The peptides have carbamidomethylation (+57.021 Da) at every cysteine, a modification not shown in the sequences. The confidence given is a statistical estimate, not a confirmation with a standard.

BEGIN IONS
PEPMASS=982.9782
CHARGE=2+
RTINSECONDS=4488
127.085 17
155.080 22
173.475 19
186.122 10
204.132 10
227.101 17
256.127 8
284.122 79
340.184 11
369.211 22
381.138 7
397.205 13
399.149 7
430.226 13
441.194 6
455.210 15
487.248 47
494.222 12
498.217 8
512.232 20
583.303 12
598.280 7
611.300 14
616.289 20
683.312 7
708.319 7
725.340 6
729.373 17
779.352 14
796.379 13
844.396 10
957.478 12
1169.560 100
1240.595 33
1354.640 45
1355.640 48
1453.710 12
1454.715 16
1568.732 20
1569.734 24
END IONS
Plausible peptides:
  GPEIDVNAPDLDIEGPEGK (prob. 0.99)
Molecular formula: C84H133N21O33 | Calculated monoisotopic mass: 1963.9375 Da | Mass error: +2.2 ppm | Share of listed intensity explained: 94% | Bond coverage: 14 of 18 | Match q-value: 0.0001 | Observed mass: 1963.942 Da
Annotated peaks: {"y11": 1169.560, "b3": 284.122, "y13 13C": 1355.640, "y5": 487.248, "y13": 1354.640, "y12": 1240.595, "y15 13C": 1569.734, "b2": 155.080, "a4": 369.211, "y6": 616.289, "b5": 512.232, "y15": 1568.732, "y7": 729.373, "a2": 127.085, "internal-PE": 227.101, "y14 13C": 1454.715, "internal-PEID": 455.210, "b6": 611.300, "b8-17": 779.352, "b4": 397.205, "b8": 796.379, "y4": 430.226, "b5-18": 494.222, "a6": 583.303, "y9": 957.478, "y14": 1453.710, "internal-PEI": 340.184, "y8": 844.396, "y2": 204.132, "y2-18": 186.122, "a3": 256.127, "b7-17": 708.319, "y6-18": 598.280, "internal-PDLD": 441.194, "b7": 725.340}

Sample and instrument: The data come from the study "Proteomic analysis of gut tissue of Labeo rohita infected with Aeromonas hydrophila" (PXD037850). Sampled organism(s): Labeo rohita. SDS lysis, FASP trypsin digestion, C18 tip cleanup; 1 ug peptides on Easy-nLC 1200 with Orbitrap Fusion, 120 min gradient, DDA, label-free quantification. Sample details: material: intestine tissue; treatment: vehicle (PBS injection); time: 48 hours post infection. The digestion used trypsin. Fragment spectra were generated by HCD and measured on Orbitrap Fusion.